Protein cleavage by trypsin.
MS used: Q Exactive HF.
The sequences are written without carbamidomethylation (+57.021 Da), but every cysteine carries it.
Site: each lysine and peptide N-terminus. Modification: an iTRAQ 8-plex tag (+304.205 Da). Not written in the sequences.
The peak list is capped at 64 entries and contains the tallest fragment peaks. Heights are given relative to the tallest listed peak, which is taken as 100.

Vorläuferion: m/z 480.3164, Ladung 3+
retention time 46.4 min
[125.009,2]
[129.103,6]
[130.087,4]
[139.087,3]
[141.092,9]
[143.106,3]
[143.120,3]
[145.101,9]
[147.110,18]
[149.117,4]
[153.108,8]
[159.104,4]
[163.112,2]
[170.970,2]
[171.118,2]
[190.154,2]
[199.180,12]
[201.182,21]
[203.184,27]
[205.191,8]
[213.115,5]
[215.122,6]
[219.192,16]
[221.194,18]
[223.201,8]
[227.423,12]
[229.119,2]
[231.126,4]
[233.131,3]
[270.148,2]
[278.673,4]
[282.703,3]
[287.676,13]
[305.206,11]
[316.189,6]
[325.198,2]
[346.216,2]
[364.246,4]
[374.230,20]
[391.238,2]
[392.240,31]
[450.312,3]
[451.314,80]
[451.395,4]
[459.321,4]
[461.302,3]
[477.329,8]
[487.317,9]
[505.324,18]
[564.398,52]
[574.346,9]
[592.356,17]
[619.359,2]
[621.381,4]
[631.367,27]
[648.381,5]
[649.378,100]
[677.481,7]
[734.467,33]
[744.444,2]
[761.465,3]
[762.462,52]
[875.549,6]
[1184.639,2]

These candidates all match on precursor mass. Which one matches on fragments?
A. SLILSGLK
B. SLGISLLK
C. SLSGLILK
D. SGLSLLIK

Result: C, SLSGLILK.

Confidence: near certain, 99%
Identified fragments: y2(2+) (282.70) | a1 (364.25) | b1 (392.24) | y1 (451.31) | a2 (477.33) | b2-18 (487.32) | b2 (505.32) | y2 (564.40) | b3-18 (574.35) | b3 (592.36) | a4 (621.38) | b4-18 (631.37) | b4 (649.38) | y3 (677.48) | a5 (734.47) | b5-18 (744.44) | b5 (762.46) | b6 (875.55)